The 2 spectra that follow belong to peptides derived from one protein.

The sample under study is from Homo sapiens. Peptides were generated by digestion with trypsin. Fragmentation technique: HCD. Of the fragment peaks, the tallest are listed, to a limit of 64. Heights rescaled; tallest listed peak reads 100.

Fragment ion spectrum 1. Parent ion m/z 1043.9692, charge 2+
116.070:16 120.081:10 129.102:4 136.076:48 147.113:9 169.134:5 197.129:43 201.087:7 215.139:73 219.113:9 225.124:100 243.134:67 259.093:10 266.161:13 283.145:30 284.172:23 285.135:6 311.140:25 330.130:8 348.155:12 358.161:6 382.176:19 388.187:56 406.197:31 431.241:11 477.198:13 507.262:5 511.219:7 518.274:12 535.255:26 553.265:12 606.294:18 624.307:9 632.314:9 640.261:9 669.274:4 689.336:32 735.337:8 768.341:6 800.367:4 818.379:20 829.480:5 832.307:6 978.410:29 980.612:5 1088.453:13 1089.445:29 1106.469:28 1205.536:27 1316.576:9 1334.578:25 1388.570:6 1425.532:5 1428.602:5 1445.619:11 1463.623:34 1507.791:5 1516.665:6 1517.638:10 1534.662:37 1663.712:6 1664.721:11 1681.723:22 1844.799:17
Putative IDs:
1) [+42.0106]-TVYFAEEVQC[+57.0215]EGNSFHK (confidence 90%)
Labelled peaks: a1 at 116.070, immonium F at 120.081, y1-H2O at 129.102, immonium Y at 136.076, y1 at 147.113, internal AE at 201.087, a2 at 215.139, internal FA at 219.113, b2-H2O at 225.124, b2 at 243.134, internal EE at 259.093, y2-H2O at 266.161, internal YF-CO at 283.145, y2 at 284.172, internal FH at 285.135, internal YF at 311.140, internal AEE at 330.130, internal FAE at 348.155, internal EEV at 358.161, internal YFA at 382.176, b3-H2O at 388.187, b3 at 406.197, y3 at 431.241, internal FAEE at 477.198, internal YFAE at 511.219, y4 at 518.274, b4-H2O at 535.255, b4 at 553.265, b5-H2O at 606.294, b5 at 624.307, y5 at 632.314, y6 at 689.336, b6-H2O at 735.337, y7-H2O at 800.367, y7 at 818.379, y8 at 978.410, y9-H2O at 1088.453, y9-NH3 at 1089.445, y9 at 1106.469, y10 at 1205.536, y11-H2O at 1316.576, y11 at 1334.578, y12-H2O at 1445.619, y12 at 1463.623, y13-NH3 at 1517.638, y13 at 1534.662, y14-H2O at 1663.712, y14-H2O M+1 at 1664.721, y14 at 1681.723, y15 at 1844.799

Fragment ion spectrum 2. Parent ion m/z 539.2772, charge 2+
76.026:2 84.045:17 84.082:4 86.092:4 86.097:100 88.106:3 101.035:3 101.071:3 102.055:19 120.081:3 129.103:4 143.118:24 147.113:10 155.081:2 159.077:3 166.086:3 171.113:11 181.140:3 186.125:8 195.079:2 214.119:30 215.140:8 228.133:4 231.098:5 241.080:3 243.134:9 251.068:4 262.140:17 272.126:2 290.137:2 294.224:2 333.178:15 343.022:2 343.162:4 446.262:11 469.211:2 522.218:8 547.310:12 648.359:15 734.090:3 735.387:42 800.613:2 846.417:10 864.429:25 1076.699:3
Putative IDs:
1) [+43.0058]-GLESTTLADK (confidence 99%)
Labelled peaks: immonium E-H2O at 84.045, immonium K-NH3 at 84.082, immonium L/I at 86.097, b1 at 101.035, immonium E at 102.055, y1-H2O at 129.103, y1 at 147.113, a2 at 186.125, b2 at 214.119, internal TL at 215.140, internal LE at 243.134, y2 at 262.140, internal STT-H2O at 272.126, internal STT at 290.137, y3 at 333.178, b3 at 343.162, y4 at 446.262, y5 at 547.310, y6 at 648.359, y7 at 735.387, y8-H2O at 846.417, y8 at 864.429

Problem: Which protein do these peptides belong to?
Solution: Cysteine and glycine-rich protein 1 (CSRP1, P21291).

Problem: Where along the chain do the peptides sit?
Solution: TVYFAEEVQCEGNSFHK (16-32), GLESTTLADK (152-161).

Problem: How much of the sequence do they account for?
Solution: 27 of 193 residues covered (14%).